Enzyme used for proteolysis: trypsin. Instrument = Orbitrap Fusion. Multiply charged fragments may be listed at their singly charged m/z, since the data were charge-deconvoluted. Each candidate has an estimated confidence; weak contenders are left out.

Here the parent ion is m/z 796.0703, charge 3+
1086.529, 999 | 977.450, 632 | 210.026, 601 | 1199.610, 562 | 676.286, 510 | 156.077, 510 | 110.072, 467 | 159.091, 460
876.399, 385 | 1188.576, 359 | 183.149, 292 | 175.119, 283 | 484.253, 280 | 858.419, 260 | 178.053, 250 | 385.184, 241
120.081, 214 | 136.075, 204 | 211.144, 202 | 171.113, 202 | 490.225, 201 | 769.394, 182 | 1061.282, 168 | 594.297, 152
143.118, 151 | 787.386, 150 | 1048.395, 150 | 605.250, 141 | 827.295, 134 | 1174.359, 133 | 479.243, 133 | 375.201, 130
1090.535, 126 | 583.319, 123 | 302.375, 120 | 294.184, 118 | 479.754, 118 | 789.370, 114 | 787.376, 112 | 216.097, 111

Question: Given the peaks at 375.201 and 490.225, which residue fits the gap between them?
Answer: Delta = 115.024; match: aspartate (D) (residue mass 115.027).

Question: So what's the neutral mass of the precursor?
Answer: Neutral mass = 3 × (m/z − 1.00728) = 2385.189 Da.

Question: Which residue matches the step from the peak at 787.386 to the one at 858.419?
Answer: A gap of 71.033 fits alanine (A), residue mass 71.037.

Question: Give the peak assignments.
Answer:
175.119,y1 +R
375.201,y3 +AE
490.225,y4 +D
605.250,y5 +D
676.286,y6 +A
789.370,y7 +L
876.399,y8 +S
977.450,y9 +T
1090.535,y10 +L
594.297,y11^2 +P
171.113,b2 +LG
787.386,b7
858.419,b8 +A
479.243,b9^2 +V
1086.529,b10 +E
1199.610,b11 +L
385.184,b7-18^2
143.118,a2
183.149,int(LP-28)
211.144,int(LP)
110.072,imm(H)

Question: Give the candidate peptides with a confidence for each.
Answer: LGHDNLHAVELPLTSLADDAER 99%

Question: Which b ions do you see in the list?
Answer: b2, b7, b8, b9, b10 and b11.

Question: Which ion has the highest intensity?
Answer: m/z 1086.529, ion b10, the first 10 residues (LGHDNLHAVE), charge 1+.

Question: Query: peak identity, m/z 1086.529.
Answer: The peak at m/z 1086.529 belongs to b10, i.e. the first 10 residues (LGHDNLHAVE), charge 1+.